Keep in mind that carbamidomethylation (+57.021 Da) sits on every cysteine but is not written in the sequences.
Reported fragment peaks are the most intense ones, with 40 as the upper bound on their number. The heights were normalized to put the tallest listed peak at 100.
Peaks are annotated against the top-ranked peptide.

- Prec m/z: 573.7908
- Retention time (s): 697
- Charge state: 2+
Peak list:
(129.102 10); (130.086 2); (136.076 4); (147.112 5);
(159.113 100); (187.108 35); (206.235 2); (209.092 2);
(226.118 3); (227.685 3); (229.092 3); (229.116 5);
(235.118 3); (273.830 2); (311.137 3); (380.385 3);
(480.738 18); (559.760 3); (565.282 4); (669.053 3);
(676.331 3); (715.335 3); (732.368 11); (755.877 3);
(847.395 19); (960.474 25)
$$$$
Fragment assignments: 147.112 y1 | 732.368 y6 | 847.395 y7 | 960.474 y8 | 480.738 y8 2+ | 187.108 b2 | 129.102 y1-H2O | 130.086 y1-NH3 | 715.335 y6-NH3 | 159.113 a2 | 565.282 p-NH3 2+ | 229.092 internal NN | 229.116 internal LD
Suggested sequence: SVLDNNDNKK
Confidence: 90%
PTMs: none | Molecular formula: C46H79N15O19 | Theoretical neutral mass: 1145.5677 Da | Error: -0.5 ppm | Intensity explained: 87% | Bonds covered: 4 of 9 | Protein: B box-type domain-containing protein (DDB_G0283255, Q54RD1) | Species: Dictyostelium discoideum | Measured neutral mass: 1145.567 Da

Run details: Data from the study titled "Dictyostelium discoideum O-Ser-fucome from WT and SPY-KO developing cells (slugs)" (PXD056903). The sample was taken from Dictyostelium discoideum. The sample: strain: AX3; genotype: wild type; treatment: immunoprecipitation with anti-O-Ser-fucose antibody; extract: anti-FOS immunoprecipitate. The protein sample was treated with trypsin for digestion. Fragmentation was carried out by HCD, with Q Exactive Plus as the instrument.